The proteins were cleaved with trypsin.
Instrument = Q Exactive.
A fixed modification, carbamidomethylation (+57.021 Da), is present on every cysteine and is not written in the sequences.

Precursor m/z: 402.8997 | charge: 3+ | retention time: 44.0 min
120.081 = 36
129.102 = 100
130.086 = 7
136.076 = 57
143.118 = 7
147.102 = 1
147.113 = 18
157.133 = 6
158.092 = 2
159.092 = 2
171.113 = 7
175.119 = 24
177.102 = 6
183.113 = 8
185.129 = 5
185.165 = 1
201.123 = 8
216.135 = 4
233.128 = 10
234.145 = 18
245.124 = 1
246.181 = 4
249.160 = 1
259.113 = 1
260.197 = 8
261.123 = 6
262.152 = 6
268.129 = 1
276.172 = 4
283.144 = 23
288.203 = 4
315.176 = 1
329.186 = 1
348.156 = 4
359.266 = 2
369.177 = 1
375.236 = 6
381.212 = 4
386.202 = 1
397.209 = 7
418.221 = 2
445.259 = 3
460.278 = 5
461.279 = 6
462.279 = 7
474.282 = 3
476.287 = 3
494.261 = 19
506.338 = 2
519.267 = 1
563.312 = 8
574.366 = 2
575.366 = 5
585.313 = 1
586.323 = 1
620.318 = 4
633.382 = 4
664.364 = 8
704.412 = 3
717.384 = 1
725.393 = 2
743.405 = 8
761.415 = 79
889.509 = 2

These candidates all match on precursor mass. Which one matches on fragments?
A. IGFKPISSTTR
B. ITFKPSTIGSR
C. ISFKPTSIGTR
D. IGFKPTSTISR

IGFKPTSTISR, option D. Matched b and y fragment ions: 8 for A, 3 for B, 6 for C and 11 for D.

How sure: secure
Fragment ions:
y1 175.119
y2 262.152
y3 375.236
y4 476.287
y5 563.312
y6 664.364
y7 761.415
y7^2 381.212
y8 889.509
y8^2 445.259
b2 171.113
y1-17 158.092
y2-17 245.124
y7-18 743.405
a2 143.118
imm. F 120.081